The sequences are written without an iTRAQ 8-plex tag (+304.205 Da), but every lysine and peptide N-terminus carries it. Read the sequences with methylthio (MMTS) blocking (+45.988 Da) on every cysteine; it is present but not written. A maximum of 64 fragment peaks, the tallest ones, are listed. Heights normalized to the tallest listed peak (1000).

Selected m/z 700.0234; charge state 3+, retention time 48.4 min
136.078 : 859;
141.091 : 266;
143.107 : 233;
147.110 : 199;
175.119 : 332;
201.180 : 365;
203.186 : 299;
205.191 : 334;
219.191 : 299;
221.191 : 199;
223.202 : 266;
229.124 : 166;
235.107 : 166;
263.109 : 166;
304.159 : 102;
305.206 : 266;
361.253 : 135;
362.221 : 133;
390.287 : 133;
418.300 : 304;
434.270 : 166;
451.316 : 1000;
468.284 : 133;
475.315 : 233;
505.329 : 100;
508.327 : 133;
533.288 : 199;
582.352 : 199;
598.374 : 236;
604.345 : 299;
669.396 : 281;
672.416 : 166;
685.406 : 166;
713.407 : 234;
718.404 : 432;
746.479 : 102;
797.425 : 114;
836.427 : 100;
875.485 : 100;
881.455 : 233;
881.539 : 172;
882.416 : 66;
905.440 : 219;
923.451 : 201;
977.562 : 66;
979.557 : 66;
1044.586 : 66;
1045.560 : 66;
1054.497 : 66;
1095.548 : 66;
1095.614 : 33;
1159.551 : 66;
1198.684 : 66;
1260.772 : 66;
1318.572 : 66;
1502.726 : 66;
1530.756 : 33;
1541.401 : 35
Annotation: 451.316 is y1; 533.288 is b2; 582.352 is y2; 669.396 is y3; 836.427 is b5; 905.440 is b6-18; 923.451 is b6; 1044.586 is y6; 1054.497 is b7
Shortlist:
#1 NNMTASMFDLSMK 99%
Mods: only the fixed ones
Mass error: -1.6 ppm
Intensity explained: 21%
Bonds covered: 7 of 12
Order not fixed by the main ion series: N1-N2, M3-A5, F8-L10

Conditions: Material from Homo sapiens was analysed. Protein digestion was performed with trypsin. Tandem mass spectra were obtained on TripleTOF 5600.